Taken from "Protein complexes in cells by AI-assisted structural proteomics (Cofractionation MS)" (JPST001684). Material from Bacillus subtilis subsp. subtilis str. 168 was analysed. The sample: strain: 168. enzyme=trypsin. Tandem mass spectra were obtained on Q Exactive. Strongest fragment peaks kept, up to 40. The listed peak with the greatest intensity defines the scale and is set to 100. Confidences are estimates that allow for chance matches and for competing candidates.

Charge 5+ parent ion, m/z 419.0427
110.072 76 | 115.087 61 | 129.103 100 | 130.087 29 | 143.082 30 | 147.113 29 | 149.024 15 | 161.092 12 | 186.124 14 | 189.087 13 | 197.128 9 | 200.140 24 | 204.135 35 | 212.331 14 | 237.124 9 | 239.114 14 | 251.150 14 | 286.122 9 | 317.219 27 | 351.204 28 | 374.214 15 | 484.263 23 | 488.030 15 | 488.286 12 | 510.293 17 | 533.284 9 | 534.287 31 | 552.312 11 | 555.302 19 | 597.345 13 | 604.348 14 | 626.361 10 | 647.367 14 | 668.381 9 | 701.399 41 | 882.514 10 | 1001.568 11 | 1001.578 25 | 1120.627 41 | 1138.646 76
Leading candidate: AANRVNITIHTAKPGMVIGK
Posterior probability: 0.90
Could also be: -
PTMs: none
Explained intensity: 76%
Bonds covered: 9 of 19
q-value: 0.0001
Source protein: Small ribosomal subunit protein uS3 (rpsC, P21465)
Organism: Bacillus subtilis
Observed mass: 2090.177 Da
Order not fixed by the main ion series: N3-T8, T11-K13, G15-V17
Matched peaks: y1 at 147.113; y2 at 204.135; y3 at 317.219; y6 at 604.348; y7 at 701.399; y7^2+ at 351.204; y10 at 1001.578; y11 at 1138.646; y12^2+ at 626.361; b2 at 143.082; y1-H2O at 129.103; y1-NH3 at 130.087; y2-H2O at 186.124; y11-H2O at 1120.627; y13-NH3^2+ at 668.381; y19-H2O^2+ at 1001.568; b3-H2O at 239.114; a2 at 115.087; int AK at 200.140; int IH at 251.150; int PGM at 286.122; int NRVN at 484.263; imm(H) at 110.072